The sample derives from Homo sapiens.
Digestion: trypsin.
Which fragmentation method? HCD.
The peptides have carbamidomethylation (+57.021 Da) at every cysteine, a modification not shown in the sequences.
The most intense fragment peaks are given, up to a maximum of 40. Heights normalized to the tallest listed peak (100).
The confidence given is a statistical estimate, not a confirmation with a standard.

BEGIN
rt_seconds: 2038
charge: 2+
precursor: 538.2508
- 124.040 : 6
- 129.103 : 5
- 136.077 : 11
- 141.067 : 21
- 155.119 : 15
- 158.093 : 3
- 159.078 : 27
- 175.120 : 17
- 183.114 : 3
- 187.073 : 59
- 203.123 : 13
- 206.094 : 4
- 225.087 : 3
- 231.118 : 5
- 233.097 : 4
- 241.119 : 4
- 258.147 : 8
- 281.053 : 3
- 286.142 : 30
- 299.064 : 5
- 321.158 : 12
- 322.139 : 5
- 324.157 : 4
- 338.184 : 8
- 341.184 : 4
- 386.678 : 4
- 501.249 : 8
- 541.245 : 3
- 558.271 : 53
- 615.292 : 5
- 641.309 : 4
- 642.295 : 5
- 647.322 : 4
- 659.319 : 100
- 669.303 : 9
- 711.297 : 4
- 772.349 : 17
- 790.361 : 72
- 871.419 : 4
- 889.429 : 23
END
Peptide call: GQ[Deamidated]VMTGYYR
ID confidence: confident, 99%
PTMs: deamidation on Q2 | Formula: C47H70N12O15S | Intensity explained: 83% | Bonds covered: 7 of 8 | Taxon: Homo sapiens | Order not fixed by the main ion series: G1-Q2
Interpreted peaks: 136.077 immonium Y; 158.093 y1-NH3; 159.078 a2; 175.120 y1; 187.073 b2; 203.123 int(VM-CO); 231.118 int(VM); 233.097 int(MT); 258.147 a3; 286.142 b3; 321.158 y2-NH3; 338.184 y2; 386.678 y6-H2O(2+); 501.249 y3; 541.245 y4-NH3; 558.271 y4; 641.309 y5-H2O; 642.295 y5-NH3; 659.319 y5; 772.349 y6-H2O; 790.361 y6; 871.419 y7-H2O; 889.429 y7